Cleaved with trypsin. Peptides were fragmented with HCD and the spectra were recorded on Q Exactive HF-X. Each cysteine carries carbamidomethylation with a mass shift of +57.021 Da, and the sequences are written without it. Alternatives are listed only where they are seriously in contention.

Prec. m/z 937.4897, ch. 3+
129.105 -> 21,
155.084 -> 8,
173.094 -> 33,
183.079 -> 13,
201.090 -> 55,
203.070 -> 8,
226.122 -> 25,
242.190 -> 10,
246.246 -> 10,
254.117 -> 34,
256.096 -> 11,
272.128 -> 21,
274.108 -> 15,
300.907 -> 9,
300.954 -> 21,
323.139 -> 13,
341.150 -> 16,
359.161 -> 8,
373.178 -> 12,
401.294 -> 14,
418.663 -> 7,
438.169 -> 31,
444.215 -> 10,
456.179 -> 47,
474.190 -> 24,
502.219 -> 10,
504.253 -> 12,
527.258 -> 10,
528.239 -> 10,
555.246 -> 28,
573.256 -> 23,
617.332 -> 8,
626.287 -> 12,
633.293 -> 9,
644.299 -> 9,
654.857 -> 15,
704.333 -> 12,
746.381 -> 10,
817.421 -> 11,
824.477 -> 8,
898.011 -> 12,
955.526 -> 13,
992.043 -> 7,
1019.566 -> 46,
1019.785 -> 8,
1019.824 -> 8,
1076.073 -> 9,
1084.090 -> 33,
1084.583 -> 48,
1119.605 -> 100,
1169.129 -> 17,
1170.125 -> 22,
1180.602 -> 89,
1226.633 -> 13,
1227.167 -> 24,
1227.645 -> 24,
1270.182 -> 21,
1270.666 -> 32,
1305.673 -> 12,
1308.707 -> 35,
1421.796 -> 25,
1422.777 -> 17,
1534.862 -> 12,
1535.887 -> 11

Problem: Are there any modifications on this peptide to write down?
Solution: No, none.

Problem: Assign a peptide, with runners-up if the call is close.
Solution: EAASDVAEGADFLIIKPAMAYMDIIR
Confidence: confident
Close rivals: none found

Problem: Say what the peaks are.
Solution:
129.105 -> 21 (?),
155.084 -> 8 (?),
173.094 -> 33 (a2),
183.079 -> 13 (b2-H2O),
201.090 -> 55 (b2),
203.070 -> 8 (int. SD),
226.122 -> 25 (?),
242.190 -> 10 (int. IK),
246.246 -> 10 (?),
254.117 -> 34 (b3-H2O),
256.096 -> 11 (int. ASD-H2O),
272.128 -> 21 (b3),
274.108 -> 15 (int. ASD),
300.907 -> 9 (?),
300.954 -> 21 (?),
323.139 -> 13 (?),
341.150 -> 16 (b4-H2O),
359.161 -> 8 (b4),
373.178 -> 12 (int. ASDV),
401.294 -> 14 (y3),
418.663 -> 7 (?),
438.169 -> 31 (?),
444.215 -> 10 (?),
456.179 -> 47 (b5-H2O),
474.190 -> 24 (b5),
502.219 -> 10 (?),
504.253 -> 12 (?),
527.258 -> 10 (?),
528.239 -> 10 (?),
555.246 -> 28 (b6-H2O),
573.256 -> 23 (b6),
617.332 -> 8 (?),
626.287 -> 12 (b7-H2O),
633.293 -> 9 (?),
644.299 -> 9 (b7),
654.857 -> 15 (y11^2),
704.333 -> 12 (?),
746.381 -> 10 (?),
817.421 -> 11 (?),
824.477 -> 8 (y14^2),
898.011 -> 12 (y15^2),
955.526 -> 13 (y16^2),
992.043 -> 7 (?),
1019.566 -> 46 (y18^2),
1019.785 -> 8 (?),
1019.824 -> 8 (?),
1076.073 -> 9 (?),
1084.090 -> 33 (y19^2),
1084.583 -> 48 (y19^2 13C),
1119.605 -> 100 (y20^2),
1169.129 -> 17 (y21^2),
1170.125 -> 22 (?),
1180.602 -> 89 (y10),
1226.633 -> 13 (y22^2),
1227.167 -> 24 (?),
1227.645 -> 24 (?),
1270.182 -> 21 (y23^2),
1270.666 -> 32 (?),
1305.673 -> 12 (y24^2),
1308.707 -> 35 (y11),
1421.796 -> 25 (y12),
1422.777 -> 17 (?),
1534.862 -> 12 (y13),
1535.887 -> 11 (?)

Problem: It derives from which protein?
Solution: Delta-aminolevulinic acid dehydratase (hemB, A0A291KIZ4, Brochothrix thermosphacta), residues 238 to 263.

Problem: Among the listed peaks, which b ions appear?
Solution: b2, b3, b4, b5, b6 and b7.

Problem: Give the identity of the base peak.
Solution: What appears at m/z 1119.605 is y20^2, namely the last 20 residues (AEGADFLIIKPAMAYMDIIR), charge 2+.

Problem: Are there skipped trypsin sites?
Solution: No, none.